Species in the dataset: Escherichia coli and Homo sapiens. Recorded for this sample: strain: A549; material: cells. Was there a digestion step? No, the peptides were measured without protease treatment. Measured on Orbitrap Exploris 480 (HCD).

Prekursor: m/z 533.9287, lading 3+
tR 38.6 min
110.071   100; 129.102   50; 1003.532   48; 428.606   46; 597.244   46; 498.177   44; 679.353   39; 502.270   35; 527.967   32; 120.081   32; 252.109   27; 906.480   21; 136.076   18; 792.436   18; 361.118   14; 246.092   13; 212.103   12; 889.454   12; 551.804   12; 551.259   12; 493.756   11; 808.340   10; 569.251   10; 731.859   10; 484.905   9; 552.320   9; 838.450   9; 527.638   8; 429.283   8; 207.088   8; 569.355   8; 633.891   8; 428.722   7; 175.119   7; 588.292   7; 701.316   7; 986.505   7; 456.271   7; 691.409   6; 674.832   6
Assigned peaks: 551.259 y4, 679.353 y5, 792.436 y6, 906.480 y7, 1003.532 y8, 502.270 y8(2+), 551.804 y9(2+), 674.832 y11(2+), 731.859 y12(2+), 252.109 b2, 498.177 b4, 597.244 b5, 808.340 b7, 889.454 y7-NH3, 986.505 y8-NH3, 493.756 y8-NH3(2+), 569.251 a5, 212.103 int. PN, 246.092 int. NM, 361.118 int. NMD, 110.071 H immonium, 120.081 F immonium
Possible sequences: {"HNMDVPNIKRNDF": "99%"}
Chemical formula: C68H106N22O21S; Calculated mass: 1598.7624 Da; Precursor error: +1.2 ppm; Matched intensity: 68%; Backbone bonds with an ion: 8 of 12; Neutral mass: 1598.764 Da; Order not shown by the fragments: M3-D4, R10-F13